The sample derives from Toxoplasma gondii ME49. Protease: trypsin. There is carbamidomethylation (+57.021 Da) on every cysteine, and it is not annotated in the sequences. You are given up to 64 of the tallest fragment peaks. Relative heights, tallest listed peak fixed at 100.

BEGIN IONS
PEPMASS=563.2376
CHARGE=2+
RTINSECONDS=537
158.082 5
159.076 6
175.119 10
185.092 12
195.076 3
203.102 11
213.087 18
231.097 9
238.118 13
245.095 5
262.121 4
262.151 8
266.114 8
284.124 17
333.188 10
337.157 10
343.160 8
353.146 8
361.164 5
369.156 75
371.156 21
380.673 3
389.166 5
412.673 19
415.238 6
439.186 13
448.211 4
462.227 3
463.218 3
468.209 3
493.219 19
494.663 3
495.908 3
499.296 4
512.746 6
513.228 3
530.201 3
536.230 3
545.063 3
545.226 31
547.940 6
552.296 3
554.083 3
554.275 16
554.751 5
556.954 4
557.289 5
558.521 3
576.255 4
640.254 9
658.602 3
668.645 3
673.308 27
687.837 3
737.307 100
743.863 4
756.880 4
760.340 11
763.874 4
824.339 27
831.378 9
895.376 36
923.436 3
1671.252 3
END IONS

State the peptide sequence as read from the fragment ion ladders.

The 2+ precursor at m/z 563.2376 corresponds to a neutral mass of 1124.461 Da.

y series, read from the C-terminus, starting from water plus a proton (19.018):
y1 175.119: +156.101 = R
y2 262.151: +87.032 = S
y3 333.188: +71.037 = A
y4 493.219: +160.031 = C(+57.02)
y5 640.254: +147.035 = M(+15.99)
y6 737.307: +97.053 = P
y7 824.339: +87.032 = S
y8 895.376: +71.037 = A
Delta (MH+ - last y): 230.09 = possibly E + T, or M + V

b series read N-terminus first; origin at a proton (1.007):
b2 231.097: +230.090 = possibly E + T, or M + V
b4 389.166: +158.069 = possibly A + S, or G + T

Sequence with mass gaps: <gap 230.090>ASPM[Oxidation]CASR.

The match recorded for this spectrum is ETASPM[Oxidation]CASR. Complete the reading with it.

230.090 Da is ET, whose residues add up to 230.090.
Calculated mass 1124.459 Da; observed 1124.461 Da.

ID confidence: 0.99
Interpreted peaks: {"737.31": "y6", "369.16": "y6²⁺", "895.38": "y8", "824.34": "y7", "673.31": "y6-CH4SO", "371.16": "b4-H2O", "412.67": "y7²⁺", "493.22": "y4", "213.09": "b2-H2O", "284.12": "b3-H2O", "439.19": "y8-H2O²⁺", "185.09": "int. SP", "760.34": "y7-CH4SO", "203.10": "a2", "333.19": "y3", "175.12": "y1", "337.16": "y6-CH4SO²⁺", "231.10": "b2", "831.38": "y8-CH4SO", "640.25": "y5", "262.15": "y2", "159.08": "int. AS", "245.10": "int. PM[Oxidation]", "389.17": "b4", "576.26": "y5-CH4SO", "468.21": "b5-H2O", "380.67": "y7-CH4SO²⁺"}